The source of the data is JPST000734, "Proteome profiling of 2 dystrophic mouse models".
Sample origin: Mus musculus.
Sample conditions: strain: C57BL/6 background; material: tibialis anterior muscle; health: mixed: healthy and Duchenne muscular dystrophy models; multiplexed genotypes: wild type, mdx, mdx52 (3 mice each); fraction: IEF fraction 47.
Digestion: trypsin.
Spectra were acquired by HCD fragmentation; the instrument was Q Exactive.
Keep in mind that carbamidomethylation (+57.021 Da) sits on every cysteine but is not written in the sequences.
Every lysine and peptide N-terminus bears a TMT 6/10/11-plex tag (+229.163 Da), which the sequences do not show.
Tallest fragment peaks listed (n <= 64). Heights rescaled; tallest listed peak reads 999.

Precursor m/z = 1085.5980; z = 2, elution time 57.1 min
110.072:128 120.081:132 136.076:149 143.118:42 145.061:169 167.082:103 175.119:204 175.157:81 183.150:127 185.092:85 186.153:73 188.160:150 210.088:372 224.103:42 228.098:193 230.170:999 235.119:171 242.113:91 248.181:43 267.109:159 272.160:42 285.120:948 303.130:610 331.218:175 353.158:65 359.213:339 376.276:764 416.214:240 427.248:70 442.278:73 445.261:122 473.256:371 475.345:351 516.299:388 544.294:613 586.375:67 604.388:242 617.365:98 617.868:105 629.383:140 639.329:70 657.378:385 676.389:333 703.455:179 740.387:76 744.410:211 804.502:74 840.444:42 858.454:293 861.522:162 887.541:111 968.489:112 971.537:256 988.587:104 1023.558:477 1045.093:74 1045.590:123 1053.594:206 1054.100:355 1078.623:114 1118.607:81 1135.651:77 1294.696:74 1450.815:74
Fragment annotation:
* 376.28 = y1 +K
* 475.35 = y2 +V
* 604.39 = y3 +E
* 703.46 = y4 +V
* 804.50 = y5 +T
* 359.21 = b1 +E
* 473.26 = b2 +N
* 544.29 = b3 +A
* 657.38 = b4 +L
* 744.41 = b5 +S
* 858.45 = b6 +N
* 971.54 = b7 +L
* 1118.61 = b8 +F
* 586.38 = y3-18
* 887.54 = y6-64
* 988.59 = y7-64
* 1135.65 = y8-64
* 840.44 = b6-18
* 331.22 = a1
* 445.26 = a2
* 516.30 = a3
* 629.38 = a4
* 1053.59 = prec-64^2
* 272.16 = int(ALS)
* 120.08 = imm(F)
* 230.17 = intact tag
* 1054.10 = prec-64^2 isotope
Sequences that fit: {"ENALSNLFTM[+15.9949]TVEVK": 0.99}
Mods: oxidation on M10
Elemental formula: C90[13C]8H162N20[15N]2O30S
Calculated mass: 2169.1757 Da
Matched intensity: 53%
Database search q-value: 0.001
Protein: Transmembrane protein 87A (Tmem87a, Q8BXN9)
Residues: 199-213
Precursor neutral mass: 2169.181 Da
Stretches of unproven order: T9-M10